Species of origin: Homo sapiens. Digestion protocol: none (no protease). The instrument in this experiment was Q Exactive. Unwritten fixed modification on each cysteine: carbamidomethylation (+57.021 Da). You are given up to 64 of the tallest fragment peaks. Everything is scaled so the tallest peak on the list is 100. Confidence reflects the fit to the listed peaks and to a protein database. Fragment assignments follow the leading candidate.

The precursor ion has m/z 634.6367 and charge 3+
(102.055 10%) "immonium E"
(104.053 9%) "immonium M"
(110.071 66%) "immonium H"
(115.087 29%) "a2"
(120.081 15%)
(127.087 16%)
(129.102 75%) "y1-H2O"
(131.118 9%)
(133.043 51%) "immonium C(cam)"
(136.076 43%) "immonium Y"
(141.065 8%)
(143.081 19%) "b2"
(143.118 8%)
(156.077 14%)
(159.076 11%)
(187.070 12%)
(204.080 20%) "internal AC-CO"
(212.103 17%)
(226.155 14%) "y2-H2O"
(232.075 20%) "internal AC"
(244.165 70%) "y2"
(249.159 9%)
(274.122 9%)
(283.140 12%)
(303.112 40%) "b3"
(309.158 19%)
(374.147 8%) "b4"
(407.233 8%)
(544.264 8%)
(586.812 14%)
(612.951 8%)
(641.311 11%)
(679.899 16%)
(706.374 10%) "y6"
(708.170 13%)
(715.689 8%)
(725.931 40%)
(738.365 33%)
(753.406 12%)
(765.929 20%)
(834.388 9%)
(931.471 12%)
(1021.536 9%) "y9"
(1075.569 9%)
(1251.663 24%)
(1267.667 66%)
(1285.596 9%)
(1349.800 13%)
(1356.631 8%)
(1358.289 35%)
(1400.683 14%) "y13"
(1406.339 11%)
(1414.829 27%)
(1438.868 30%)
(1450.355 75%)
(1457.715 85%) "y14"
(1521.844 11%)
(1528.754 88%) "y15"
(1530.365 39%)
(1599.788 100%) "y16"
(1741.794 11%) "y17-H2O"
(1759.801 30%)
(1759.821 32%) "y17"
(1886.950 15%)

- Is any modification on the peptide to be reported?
  The answer is no.

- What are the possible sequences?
  AACAAGGQGHAMIVEAYPK
Confidence: 0.99
Also possible: n/a

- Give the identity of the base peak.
  The ion observed at m/z 1599.788 is y16. It represents the last 16 residues (AAGGQGHAMIVEAYPK), charge 1+.

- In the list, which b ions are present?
  b2, b3 and b4.

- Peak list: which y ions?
  y2, y6, y9, y13, y14, y15, y16 and y17.